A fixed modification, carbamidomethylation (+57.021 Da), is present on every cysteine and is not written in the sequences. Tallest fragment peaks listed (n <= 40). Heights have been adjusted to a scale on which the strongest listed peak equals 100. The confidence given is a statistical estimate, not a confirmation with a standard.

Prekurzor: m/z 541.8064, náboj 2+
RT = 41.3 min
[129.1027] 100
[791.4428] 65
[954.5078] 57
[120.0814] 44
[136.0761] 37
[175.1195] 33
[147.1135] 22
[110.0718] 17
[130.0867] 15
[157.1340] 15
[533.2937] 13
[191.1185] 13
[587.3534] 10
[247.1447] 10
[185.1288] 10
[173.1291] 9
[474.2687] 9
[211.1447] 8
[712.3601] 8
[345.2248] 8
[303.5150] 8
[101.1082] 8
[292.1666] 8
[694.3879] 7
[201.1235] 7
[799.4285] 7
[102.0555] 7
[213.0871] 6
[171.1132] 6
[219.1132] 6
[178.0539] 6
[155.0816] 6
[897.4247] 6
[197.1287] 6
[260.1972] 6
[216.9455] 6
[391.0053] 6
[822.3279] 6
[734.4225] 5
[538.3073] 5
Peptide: KYGFIEAVR
Probability: 99%
Other possibilities: none
Formula: C51H79N13O13
Calculated mass: 1081.5920 Da
Precursor mass error: +5.7 ppm
Explained intensity: 49%
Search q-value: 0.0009
Measured neutral mass: 1081.598 Da
Stretches of unproven order: A7-V8
Assigned peaks:
101.1082  a1
102.0555  immonium E
120.0814  immonium F
136.0761  immonium Y
171.1132  internal AV
175.1195  y1
292.1666  b2
345.2248  y3
474.2687  y4
533.2937  p-NH3(2+)
587.3534  y5
734.4225  y6
791.4428  y7
954.5078  y8

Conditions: This one is from Cohnella sp. The sample: strain: 56 VKM B-36720; genome: JAZDQE000000000; material: culture supernatant (secretome); extract: in-gel tryptic digest. Digestion protease: trypsin. Acquisition: HCD on Q Exactive HF.